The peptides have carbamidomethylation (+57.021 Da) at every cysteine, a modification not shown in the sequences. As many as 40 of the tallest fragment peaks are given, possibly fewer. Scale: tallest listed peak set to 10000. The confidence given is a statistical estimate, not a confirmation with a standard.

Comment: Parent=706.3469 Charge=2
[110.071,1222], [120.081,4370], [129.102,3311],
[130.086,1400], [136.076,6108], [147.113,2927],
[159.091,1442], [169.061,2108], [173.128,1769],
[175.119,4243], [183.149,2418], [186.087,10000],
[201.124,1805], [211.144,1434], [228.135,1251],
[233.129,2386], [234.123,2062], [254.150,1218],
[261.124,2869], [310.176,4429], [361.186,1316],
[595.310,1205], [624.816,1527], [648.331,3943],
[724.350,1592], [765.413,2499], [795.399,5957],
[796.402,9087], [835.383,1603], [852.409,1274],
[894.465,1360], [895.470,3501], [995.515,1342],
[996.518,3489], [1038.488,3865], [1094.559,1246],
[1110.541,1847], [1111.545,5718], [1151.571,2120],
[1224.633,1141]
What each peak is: 147.113 y1 | 310.176 y2 | 595.310 y5 | 724.350 y6 | 852.409 y7 | 1038.488 y8 | 1151.571 y9 | 624.816 y10²⁺ | 261.124 b2 | 129.102 y1-H2O | 130.086 y1-NH3 | 835.383 y7-NH3 | 233.129 a2 | 136.076 Y immonium | 159.091 W immonium
Assignment: YPLWQEGIDYK (very high, 99%)
Modifications: none
Formula: C68H94N14O19
Explained intensity: 33%
Backbone bonds with an ion: 8 of 10
Apparently also in the isolation window: ANIDTVFGSTLDR/2 at m/z 704.86, with 175.119 y1 | 186.087 b2 | 648.331 y6 | 795.399 y7 | 894.465 y8 | 995.515 y9 | 1110.541 y10

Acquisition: Proteolytic enzyme: trypsin. The instrument was Orbitrap Exploris 480, and the fragmentation method was HCD.